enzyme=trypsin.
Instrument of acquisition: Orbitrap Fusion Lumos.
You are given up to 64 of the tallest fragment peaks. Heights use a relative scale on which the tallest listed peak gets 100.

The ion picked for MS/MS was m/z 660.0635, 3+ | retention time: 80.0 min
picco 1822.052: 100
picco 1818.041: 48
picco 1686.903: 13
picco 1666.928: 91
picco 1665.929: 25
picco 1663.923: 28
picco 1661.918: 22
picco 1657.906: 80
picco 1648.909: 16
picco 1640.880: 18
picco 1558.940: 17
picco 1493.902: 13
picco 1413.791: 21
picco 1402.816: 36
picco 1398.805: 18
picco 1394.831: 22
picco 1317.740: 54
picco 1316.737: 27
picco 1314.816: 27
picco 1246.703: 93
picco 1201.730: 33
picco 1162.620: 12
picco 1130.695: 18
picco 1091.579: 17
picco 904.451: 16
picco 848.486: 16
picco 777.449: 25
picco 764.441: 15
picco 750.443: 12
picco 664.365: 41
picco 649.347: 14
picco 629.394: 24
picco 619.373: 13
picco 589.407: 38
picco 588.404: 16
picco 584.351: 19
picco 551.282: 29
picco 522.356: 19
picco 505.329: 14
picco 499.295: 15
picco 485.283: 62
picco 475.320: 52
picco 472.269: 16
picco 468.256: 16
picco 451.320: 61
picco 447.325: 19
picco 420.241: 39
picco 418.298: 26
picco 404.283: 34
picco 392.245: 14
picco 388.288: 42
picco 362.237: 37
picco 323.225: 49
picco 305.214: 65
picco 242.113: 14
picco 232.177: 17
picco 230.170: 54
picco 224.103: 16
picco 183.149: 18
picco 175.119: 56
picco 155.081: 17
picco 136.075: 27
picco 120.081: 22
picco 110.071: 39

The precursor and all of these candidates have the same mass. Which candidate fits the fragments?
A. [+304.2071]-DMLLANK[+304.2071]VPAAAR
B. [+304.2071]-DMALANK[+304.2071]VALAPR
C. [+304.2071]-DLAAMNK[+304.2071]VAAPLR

Candidate A: [+304.2071]-DMLLANK[+304.2071]VPAAAR.

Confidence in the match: 99%
Annotation: 175.119 -> y1 | 485.283 -> y5 | 584.351 -> y6 | 1130.695 -> y8 | 1201.730 -> y9 | 1314.816 -> y10 | 1558.940 -> y12 | 420.241 -> b1 | 551.282 -> b2 | 664.365 -> b3 | 777.449 -> b4 | 848.486 -> b5 | 1394.831 -> b7 | 1493.902 -> b8 | 468.256 -> y5-NH3 | 392.245 -> a1 | 305.214 -> intact tag